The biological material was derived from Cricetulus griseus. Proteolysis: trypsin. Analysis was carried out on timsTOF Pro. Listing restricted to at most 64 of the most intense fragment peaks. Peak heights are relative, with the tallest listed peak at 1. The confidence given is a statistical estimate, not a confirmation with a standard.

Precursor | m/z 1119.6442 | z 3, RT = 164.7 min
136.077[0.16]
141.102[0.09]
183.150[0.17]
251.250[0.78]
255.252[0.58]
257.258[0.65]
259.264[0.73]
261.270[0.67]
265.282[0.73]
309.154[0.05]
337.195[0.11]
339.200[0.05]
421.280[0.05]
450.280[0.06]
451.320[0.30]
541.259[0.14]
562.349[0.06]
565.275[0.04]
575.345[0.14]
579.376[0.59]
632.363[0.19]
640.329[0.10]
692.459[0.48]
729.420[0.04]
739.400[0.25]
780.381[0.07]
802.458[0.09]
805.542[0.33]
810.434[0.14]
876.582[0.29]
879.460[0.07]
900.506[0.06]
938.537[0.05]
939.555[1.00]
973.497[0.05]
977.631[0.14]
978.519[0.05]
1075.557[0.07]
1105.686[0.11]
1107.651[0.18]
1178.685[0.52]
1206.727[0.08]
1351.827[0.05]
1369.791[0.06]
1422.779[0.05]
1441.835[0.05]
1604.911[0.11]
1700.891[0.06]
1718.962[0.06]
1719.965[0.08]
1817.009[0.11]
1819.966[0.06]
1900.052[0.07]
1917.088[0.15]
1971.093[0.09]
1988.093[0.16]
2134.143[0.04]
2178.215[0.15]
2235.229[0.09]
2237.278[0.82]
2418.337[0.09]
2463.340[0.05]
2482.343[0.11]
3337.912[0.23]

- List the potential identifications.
  1. (+304.21)-AAQGPPLPAAPLNTDVVAYTQTALLQK(+304.21), 99%

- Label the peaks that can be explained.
  451.320	y1
579.376	y2
692.459	y3
805.542	y4
876.582	y5
977.631	y6
1105.686	y7
1206.727	y8
1369.791	y9
2418.337	y20
575.345	b3
632.363	b4
729.420	b5
939.555	b7
1107.651	b9
1178.685	b10
1718.962	b15
1917.088	b17
1988.093	b18
562.349	y2-NH3
1900.052	b17-NH3
1971.093	b18-NH3
2134.143	b19-NH3
2235.229	b20-NH3
2463.340	b22-H2O
541.259	internal PLNTD
640.329	internal PLNTDV
136.077	immonium Y
1719.965	b15 13C

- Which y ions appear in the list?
  y1, y2, y3, y4, y5, y6, y7, y8, y9 and y20.

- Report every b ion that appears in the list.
  b3, b4, b5, b7, b9, b10, b15, b17 and b18.